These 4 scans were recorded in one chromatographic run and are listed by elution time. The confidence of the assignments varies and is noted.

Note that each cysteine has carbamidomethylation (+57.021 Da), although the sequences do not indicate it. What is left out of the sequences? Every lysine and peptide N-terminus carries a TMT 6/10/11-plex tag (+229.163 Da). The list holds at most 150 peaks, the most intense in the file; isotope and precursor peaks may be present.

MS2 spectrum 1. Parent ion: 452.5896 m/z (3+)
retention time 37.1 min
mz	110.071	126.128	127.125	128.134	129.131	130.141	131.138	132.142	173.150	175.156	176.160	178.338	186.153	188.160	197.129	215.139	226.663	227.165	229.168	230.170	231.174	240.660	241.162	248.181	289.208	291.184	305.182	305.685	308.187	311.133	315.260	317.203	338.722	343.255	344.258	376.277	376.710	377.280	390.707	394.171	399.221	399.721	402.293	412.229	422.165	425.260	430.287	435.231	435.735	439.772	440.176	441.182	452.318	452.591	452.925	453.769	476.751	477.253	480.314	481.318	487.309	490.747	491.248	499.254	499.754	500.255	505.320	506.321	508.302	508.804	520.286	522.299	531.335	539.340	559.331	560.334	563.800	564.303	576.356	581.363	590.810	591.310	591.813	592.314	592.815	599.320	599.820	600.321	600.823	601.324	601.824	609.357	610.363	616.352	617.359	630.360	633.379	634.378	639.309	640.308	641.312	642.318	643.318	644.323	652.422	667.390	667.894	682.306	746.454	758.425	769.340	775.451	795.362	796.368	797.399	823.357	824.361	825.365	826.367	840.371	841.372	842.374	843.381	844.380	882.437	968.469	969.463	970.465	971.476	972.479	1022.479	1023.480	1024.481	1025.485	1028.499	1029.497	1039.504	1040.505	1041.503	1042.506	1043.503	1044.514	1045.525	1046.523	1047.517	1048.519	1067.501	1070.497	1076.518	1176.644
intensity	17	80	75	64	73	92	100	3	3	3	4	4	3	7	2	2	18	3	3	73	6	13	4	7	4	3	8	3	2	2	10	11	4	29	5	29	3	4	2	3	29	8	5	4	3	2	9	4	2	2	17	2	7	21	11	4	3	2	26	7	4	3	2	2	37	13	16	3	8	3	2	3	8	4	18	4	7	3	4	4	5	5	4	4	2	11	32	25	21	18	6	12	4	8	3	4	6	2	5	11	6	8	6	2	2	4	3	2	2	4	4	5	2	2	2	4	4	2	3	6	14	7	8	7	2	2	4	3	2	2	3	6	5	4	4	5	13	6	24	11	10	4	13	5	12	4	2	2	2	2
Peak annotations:
ion	m/z
reporter ion	126.128
reporter ion	127.125
reporter ion	128.134
reporter ion	129.131
reporter ion	130.141
reporter ion	131.138
reporter ion isotope	132.142
tag ion	230.170
tag ion isotope	231.174
a1	289.208
b1	317.203
y1	376.277
y1 isotope	377.280
y5-NH3^2	390.707
y5^2	399.221
y5^2 isotope	399.721
a2	402.293
b2	430.287
prec^3	452.591
prec^3 isotope	452.925
y7^2	520.286
a3	531.335
b3	559.331
b3 isotope	560.334
b5	758.425
Peptide call: SLEAQAEK + a sodium ion in place of a proton (+21.982 Da) (site open) 90%

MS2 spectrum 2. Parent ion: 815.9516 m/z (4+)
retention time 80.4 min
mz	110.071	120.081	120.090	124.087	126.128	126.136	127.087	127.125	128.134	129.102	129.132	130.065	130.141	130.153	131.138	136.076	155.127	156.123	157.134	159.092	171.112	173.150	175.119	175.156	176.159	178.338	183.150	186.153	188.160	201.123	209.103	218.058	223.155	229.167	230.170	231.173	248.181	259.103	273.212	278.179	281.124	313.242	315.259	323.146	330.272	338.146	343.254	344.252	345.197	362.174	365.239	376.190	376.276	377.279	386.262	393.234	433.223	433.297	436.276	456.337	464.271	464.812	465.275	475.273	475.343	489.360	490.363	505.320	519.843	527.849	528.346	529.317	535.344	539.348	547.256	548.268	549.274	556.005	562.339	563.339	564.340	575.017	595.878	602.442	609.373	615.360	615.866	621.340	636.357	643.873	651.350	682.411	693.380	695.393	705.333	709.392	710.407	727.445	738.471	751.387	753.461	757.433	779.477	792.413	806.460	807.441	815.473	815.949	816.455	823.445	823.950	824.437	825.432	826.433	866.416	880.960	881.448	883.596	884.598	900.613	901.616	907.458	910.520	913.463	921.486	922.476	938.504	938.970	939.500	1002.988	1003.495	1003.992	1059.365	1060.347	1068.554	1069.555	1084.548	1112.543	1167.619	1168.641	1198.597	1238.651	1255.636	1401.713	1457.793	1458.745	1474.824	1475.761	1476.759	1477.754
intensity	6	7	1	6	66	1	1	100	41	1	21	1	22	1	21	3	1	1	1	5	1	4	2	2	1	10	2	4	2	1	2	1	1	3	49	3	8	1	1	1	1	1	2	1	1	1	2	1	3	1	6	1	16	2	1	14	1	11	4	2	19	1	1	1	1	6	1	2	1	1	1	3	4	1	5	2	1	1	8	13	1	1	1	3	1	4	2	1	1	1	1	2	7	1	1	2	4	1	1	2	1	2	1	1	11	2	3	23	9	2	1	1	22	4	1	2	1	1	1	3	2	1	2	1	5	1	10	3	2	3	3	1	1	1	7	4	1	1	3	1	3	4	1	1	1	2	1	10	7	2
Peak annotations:
ion	m/z
H immonium	110.071
F immonium	120.081
reporter ion	126.128
reporter ion	126.136
reporter ion	127.125
reporter ion	128.134
reporter ion	129.132
reporter ion	130.141
reporter ion	131.138
tag ion	230.170
tag ion isotope	231.173
a1	315.259
b1	343.254
y1	376.276
y1 isotope	377.279
y2	489.360
y2 isotope	490.363
b3	529.317
y3	602.442
b7^2	615.360
b7^2 isotope	615.866
b8^2	643.873
b9^2	709.392
b5	757.433
b11^2	823.445
b11^2 isotope	823.950
b12^2	880.960
b14^2	1002.988
b14^2 isotope	1003.495
b14^2 2nd isotope	1003.992
Peptide call: LADIDKDGMLDDDEFALANHLIK isolated at M+1 80% / LADIDKDGMLDDDEFALAN(deam)HLIK 5%
A deamidated peptide is hard to tell from a heavier isotope of the unmodified one.

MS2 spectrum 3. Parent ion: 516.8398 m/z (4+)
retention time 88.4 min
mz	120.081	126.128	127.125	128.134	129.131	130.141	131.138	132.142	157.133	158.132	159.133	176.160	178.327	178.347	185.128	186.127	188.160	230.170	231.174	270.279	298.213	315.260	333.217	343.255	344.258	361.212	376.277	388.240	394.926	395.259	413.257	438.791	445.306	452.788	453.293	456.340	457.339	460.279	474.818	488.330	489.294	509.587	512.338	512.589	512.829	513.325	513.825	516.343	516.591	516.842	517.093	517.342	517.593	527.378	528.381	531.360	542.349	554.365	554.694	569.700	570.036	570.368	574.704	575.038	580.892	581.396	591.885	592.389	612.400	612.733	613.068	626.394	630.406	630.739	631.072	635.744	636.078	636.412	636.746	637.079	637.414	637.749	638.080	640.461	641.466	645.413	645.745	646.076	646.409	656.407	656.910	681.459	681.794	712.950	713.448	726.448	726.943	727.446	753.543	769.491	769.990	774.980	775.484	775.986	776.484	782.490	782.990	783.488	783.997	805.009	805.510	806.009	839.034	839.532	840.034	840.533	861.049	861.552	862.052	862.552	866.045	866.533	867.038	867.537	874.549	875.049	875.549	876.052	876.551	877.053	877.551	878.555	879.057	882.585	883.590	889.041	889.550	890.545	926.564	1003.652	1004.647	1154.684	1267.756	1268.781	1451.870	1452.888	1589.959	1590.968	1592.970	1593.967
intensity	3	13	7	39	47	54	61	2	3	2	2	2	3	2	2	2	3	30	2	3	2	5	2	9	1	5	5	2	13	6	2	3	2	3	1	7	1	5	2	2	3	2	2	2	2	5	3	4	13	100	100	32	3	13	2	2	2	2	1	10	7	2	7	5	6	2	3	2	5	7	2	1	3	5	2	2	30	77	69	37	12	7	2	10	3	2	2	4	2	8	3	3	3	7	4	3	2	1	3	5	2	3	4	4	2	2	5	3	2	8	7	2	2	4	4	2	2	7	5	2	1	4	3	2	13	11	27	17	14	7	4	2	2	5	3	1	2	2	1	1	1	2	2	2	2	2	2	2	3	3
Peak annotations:
ion	m/z
reporter ion	126.128
reporter ion	127.125
reporter ion	128.134
reporter ion	129.131
reporter ion	130.141
reporter ion	131.138
reporter ion isotope	132.142
tag ion	230.170
tag ion isotope	231.174
internal IAL	298.213
a1	315.260
b1	343.255
b1 isotope	344.258
y1	376.277
b2	456.340
b2 isotope	457.339
y4^2	474.818
prec-H2O^4	512.338
prec-NH3^4	512.589
y9^3	513.325
prec^4	516.842
prec^4 isotope	517.093
prec^4 2nd isotope	517.342
prec^4 3rd isotope	517.593
b3	527.378
b3 isotope	528.381
y5^2	531.360
y11^3	574.704
y11^3 isotope	575.038
y6^2	580.892
y6^2 isotope	581.396
b4	640.461
b4 isotope	641.466
y7^2	656.407
y7^2 isotope	656.910
y8^2	712.950
y8^2 isotope	713.448
b5	753.543
y9^2	769.491
y9^2 isotope	769.990
y10^2	805.009
y10^2 isotope	805.510
y10^2 2nd isotope	806.009
y11^2	861.552
y11^2 isotope	862.052
y11^2 2nd isotope	862.552
Peptide call: LIALLEVLSQKK, carrying a sodium ion in place of a proton (+21.982 Da) at an undetermined site 90%

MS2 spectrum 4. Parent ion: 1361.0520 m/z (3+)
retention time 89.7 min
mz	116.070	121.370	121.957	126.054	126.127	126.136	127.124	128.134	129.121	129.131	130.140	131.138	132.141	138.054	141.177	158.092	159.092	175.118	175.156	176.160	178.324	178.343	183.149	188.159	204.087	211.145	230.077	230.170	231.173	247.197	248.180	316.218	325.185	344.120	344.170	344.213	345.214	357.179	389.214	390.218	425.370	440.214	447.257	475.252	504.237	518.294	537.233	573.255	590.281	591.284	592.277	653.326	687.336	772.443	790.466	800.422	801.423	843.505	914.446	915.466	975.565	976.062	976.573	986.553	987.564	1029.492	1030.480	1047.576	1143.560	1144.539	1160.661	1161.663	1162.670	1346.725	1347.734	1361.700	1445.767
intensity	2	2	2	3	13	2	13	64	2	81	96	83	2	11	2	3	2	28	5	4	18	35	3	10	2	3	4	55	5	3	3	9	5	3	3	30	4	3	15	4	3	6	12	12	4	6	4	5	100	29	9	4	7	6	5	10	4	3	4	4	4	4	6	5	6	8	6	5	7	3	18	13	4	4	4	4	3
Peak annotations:
ion	m/z
reporter ion	126.127
reporter ion	126.136
reporter ion	127.124
reporter ion	128.134
reporter ion	129.131
reporter ion	130.140
reporter ion	131.138
reporter ion isotope	132.141
y1-NH3	158.092
W immonium	159.092
y1	175.118
internal PL-CO	183.149
internal PL	211.145
internal ND	230.077
tag ion	230.170
tag ion isotope	231.173
a1	316.218
internal PLN	325.185
internal NDN	344.120
b1	344.213
b1 isotope	345.214
y3	389.214
y3 isotope	390.218
internal DPLN	440.214
a2	447.257
b2	475.252
y4	504.237
b3-NH3	573.255
b3	590.281
b3 isotope	591.284
internal PLNDNV	653.326
b4	687.336
b5	800.422
b5 isotope	801.423
y12^2	975.565
y12^2 isotope	976.062
y12^2 2nd isotope	976.573
b7	1029.492
y6	1047.576
y7	1160.661
y7 isotope	1161.663
y7 2nd isotope	1162.670
y9	1346.725
y9 isotope	1347.734
Peptide call: NMDPLNDNVTSLLNASSDKFVADLWKDVDR isolated at M+1 95%
Theoretical neutral mass: 4079.1242 Da
Matched intensity: 81%

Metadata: The sample under study is from Homo sapiens. The study screens proteins in lower extremity arteries from patients with type 2 diabetes and from non-diabetic controls to find therapeutic targets for diabetic vascular complications. Three diabetic and three control artery samples, obtained at amputation, were labelled with a 6-plex TMT and measured together in repeated injections. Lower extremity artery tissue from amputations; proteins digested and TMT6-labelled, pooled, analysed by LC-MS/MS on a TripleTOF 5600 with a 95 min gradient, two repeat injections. Sample details: material: lower extremity artery. Enzyme: trypsin. Note that the data were acquired on TripleTOF 5600 with HCD fragmentation.